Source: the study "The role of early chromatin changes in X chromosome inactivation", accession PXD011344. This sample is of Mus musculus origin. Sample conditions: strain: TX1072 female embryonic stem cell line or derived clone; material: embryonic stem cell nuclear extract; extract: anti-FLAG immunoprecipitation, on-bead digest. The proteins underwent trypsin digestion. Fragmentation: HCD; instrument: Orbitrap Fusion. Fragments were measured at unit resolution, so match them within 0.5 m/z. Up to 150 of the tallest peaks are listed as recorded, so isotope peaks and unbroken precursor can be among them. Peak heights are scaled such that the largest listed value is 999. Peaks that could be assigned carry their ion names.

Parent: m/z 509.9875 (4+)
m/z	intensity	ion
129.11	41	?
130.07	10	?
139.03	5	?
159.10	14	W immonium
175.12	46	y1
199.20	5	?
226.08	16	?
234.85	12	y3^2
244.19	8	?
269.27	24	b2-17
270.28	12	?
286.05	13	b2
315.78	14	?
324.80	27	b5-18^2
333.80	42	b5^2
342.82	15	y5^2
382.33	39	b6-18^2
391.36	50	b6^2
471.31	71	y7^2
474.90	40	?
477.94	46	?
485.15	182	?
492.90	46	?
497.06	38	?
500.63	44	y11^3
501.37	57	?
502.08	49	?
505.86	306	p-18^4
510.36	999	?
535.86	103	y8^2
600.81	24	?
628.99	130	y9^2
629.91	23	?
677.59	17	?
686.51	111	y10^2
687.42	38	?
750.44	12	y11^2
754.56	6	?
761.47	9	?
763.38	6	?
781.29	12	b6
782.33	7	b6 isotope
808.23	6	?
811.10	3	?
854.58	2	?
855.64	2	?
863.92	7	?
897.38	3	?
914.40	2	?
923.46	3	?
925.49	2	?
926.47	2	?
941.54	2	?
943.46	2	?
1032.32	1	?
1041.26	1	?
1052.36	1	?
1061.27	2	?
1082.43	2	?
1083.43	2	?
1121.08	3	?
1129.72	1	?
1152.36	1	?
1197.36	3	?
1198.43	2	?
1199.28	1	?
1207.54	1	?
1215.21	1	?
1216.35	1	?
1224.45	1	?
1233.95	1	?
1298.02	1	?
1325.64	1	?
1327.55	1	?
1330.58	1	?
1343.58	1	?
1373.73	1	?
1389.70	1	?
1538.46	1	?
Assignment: ERHDKDWEQESERHR - confident
Precursor error: +0.0 ppm
Share of listed intensity explained: 38%
Bonds covered: 9 of 14
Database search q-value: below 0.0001
From protein: PHD finger protein 3 (Phf3, B2RQG2)
Protein's organism: Mus musculus
Neutral mass: 2035.921 Da